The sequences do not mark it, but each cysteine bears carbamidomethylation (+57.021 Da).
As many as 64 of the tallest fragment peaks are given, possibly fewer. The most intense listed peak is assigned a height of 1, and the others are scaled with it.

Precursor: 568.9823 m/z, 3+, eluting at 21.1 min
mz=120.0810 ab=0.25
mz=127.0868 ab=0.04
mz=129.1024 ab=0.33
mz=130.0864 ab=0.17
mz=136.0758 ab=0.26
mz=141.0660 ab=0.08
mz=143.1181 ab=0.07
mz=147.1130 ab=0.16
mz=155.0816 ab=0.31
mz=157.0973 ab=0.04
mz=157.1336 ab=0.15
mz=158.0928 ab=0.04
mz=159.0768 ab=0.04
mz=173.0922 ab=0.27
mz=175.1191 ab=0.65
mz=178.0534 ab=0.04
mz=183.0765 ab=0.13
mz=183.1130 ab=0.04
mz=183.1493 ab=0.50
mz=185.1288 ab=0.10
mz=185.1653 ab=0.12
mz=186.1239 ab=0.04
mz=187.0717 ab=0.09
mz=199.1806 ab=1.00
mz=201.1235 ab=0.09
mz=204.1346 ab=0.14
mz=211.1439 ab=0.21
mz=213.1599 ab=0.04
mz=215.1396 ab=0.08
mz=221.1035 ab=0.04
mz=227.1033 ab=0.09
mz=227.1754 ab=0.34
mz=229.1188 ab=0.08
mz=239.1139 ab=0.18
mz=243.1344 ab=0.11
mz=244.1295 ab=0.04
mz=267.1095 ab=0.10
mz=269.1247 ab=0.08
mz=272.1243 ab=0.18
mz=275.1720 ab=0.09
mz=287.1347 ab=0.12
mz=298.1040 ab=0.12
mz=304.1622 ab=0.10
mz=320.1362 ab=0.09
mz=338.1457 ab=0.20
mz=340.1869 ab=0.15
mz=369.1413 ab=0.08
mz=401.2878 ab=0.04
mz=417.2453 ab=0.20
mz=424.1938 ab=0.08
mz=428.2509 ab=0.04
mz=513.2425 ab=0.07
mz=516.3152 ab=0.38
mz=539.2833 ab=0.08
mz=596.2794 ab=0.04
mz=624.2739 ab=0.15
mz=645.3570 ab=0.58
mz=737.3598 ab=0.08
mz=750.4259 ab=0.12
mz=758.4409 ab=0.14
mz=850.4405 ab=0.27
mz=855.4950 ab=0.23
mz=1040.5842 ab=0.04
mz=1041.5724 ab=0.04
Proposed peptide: LLAEHTGQPLEVIER, probability 99%
Mods: none
Molecular formula: C75H125N21O24
Calculated monoisotopic mass: 1703.9206 Da
Explained intensity: 64%
Species: Vibrio anguillarum
Measured neutral mass: 1703.925 Da
Peak assignments: y1 at 175.1191; y2 at 304.1622; y3 at 417.2453; y4 at 516.3152; y5 at 645.3570; y6 at 758.4409; y7 at 855.4950; y7++ at 428.2509; b2 at 227.1754; b8 at 850.4405; y1-NH3 at 158.0928; y2-NH3 at 287.1347; a2 at 199.1806; int(TG-H2O) at 141.0660; int(LA-CO) at 157.1336; int(TG) at 159.0768; int(PL-CO) at 183.1493; int(LA) at 185.1288; int(VI-CO) at 185.1653; int(EV-CO) at 201.1235; int(PL) at 211.1439; int(VI) at 213.1599; int(LE-CO) at 215.1396; int(HT-H2O) at 221.1035; int(EV) at 229.1188; int(HT) at 239.1139; int(LE) at 243.1344; int(EH) at 267.1095; int(AEH-H2O) at 320.1362; int(AEH) at 338.1457; int(PLE) at 340.1869; int(HTGQ) at 424.1938

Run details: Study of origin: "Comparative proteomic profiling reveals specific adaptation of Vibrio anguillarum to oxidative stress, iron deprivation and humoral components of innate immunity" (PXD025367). The analysed material came from Vibrio anguillarum. Cleavage enzyme: trypsin. Note that the data were acquired on Q Exactive with HCD fragmentation.